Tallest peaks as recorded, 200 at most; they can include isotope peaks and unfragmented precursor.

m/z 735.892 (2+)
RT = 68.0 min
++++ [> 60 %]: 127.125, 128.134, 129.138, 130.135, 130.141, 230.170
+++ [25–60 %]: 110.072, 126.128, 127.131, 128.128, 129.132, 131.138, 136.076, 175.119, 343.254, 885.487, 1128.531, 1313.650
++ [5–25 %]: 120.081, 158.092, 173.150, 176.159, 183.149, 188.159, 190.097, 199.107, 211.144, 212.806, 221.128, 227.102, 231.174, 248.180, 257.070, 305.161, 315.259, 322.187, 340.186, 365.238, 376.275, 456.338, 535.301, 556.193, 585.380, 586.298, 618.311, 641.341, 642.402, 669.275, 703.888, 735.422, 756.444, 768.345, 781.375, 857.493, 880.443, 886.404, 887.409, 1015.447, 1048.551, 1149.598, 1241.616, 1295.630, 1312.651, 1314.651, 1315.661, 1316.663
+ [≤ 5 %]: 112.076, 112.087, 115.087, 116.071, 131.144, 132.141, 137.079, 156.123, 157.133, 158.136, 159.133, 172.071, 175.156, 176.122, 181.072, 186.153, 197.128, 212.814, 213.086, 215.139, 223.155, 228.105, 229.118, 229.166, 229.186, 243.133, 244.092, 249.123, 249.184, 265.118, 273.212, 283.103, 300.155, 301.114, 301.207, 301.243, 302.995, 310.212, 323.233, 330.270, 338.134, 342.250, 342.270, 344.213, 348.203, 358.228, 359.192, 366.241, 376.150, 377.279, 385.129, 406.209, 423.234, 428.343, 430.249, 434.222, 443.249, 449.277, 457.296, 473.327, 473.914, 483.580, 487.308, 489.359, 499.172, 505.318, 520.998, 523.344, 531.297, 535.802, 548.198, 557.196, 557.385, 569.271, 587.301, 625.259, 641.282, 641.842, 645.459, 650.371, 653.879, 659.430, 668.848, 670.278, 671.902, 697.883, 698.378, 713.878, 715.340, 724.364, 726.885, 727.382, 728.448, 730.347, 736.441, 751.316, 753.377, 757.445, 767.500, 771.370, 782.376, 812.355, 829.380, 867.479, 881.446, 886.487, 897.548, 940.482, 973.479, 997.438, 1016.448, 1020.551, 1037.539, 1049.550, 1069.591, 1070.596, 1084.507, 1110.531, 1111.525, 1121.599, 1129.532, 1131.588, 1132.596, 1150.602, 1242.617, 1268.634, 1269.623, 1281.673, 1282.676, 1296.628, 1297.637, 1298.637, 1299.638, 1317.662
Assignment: [+229.1629]-LLEGNEYTFR, probability 99%
Formula: C64[13C]4H104N15[15N]O20
Share of listed intensity explained: 66%
Backbone bonds with an ion: 9 of 9
Species: Equus caballus
Neutral mass: 1469.769 Da
Order not fixed by the main ion series: none
Assigned peaks:
230.170 intact tag
127.125 tag reporter
128.134 tag reporter
130.141 tag reporter
129.138 tag reporter
130.135 tag reporter
131.138 tag reporter
127.131 tag reporter
128.128 tag reporter
129.132 tag reporter
126.128 tag reporter
175.119 y1
343.254 b1
136.076 immonium Y
1128.531 y9
885.487 b6
315.259 a1
120.081 immonium F
886.404 y7
586.298 y4
456.338 b2
1015.447 y8
756.444 b5
585.380 b3
305.161 y2-NH3
857.493 a6
158.092 y1-NH3
1048.551 b7
231.174 intact tag+i
1149.598 b8
322.187 y2
642.402 b4
887.409 y7+i
112.087 immonium R-NH3
1129.532 y9+i
1131.588 b8-H2O
406.209 y3-NH3
301.114 internal EGN
557.385 a3
726.885 parent-H2O(2+)
886.487 b6+i
131.144 tag reporter
1020.551 a7
1016.448 y8+i
728.448 a5
587.301 y4+i
132.141 tag reporter+i
423.234 y3
727.382 parent-H2O(2+)+i
997.438 y8-H2O
569.271 y4-NH3
428.343 a2
283.103 internal EGN-H2O
812.355 y6-NH3
715.340 y5
300.155 internal LEG
1150.602 b8+i
176.122 y1+i
1121.599 a8
757.445 b5+i
137.079 immonium Y+i
829.380 y6
867.479 b6-H2O
1049.550 b7+i
1132.596 b8-H2O+i

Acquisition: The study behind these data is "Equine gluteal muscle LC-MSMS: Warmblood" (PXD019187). Organism(s): Equus caballus. Recorded for this sample: strain: Warmblood; material: gluteus medius muscle; mixed groups: myofibrillar myopathy and control horses in one TMT10 set; extract: RIPA buffer protein extract, tryptic peptides. Cleaved with trypsin. The mass spectrometer was Q Exactive HF.